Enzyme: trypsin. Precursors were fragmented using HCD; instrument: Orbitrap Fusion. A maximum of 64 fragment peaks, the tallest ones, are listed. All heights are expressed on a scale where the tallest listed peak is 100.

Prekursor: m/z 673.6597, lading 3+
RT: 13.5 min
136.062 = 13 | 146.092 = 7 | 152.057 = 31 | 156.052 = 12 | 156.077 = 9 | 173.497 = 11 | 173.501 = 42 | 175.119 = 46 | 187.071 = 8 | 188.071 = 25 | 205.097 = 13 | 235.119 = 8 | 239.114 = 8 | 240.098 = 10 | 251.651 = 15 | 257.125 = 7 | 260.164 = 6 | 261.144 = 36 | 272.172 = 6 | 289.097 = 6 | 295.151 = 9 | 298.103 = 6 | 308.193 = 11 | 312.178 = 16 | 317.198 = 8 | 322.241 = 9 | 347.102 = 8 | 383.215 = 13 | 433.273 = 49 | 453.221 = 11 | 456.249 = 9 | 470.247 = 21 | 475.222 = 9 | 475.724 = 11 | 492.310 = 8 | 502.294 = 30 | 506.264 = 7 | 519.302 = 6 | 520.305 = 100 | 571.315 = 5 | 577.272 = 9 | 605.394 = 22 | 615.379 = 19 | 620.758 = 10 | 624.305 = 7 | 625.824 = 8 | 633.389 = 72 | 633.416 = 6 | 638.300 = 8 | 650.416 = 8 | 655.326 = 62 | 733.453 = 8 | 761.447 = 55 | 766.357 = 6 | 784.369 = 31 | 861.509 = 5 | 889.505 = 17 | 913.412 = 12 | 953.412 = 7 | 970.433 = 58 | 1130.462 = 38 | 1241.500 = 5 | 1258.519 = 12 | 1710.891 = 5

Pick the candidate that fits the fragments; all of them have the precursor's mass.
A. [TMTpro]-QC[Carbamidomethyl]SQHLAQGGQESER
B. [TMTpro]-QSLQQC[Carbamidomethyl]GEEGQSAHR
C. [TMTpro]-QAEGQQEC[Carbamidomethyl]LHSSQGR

Candidate B, [TMTpro]-QSLQQC[Carbamidomethyl]GEEGQSAHR. b and y ions matched in the spectrum: 2 for A, 15 for B and 2 for C.

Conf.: 99%
Fragment assignments:
- 175.119: y1
- 187.071: internal GE
- 257.125: internal QQ
- 289.097: internal QC[Carbamidomethyl]
- 295.151: y2-NH3
- 312.178: y2
- 347.102: internal C[Carbamidomethyl]GE
- 383.215: y3
- 433.273: b1
- 453.221: y4-NH3
- 470.247: y4
- 492.310: a2
- 502.294: b2-H2O
- 520.305: b2
- 605.394: a3
- 615.379: b3-H2O
- 620.758: y11-H2O^2
- 633.389: b3
- 638.300: y6-NH3
- 655.326: y6
- 733.453: a4
- 761.447: b4
- 766.357: y7-H2O
- 784.369: y7
- 861.509: a5
- 889.505: b5
- 913.412: y8
- 953.412: y9-NH3
- 970.433: y9
- 1130.462: y10
- 1241.500: y11-NH3
- 1258.519: y11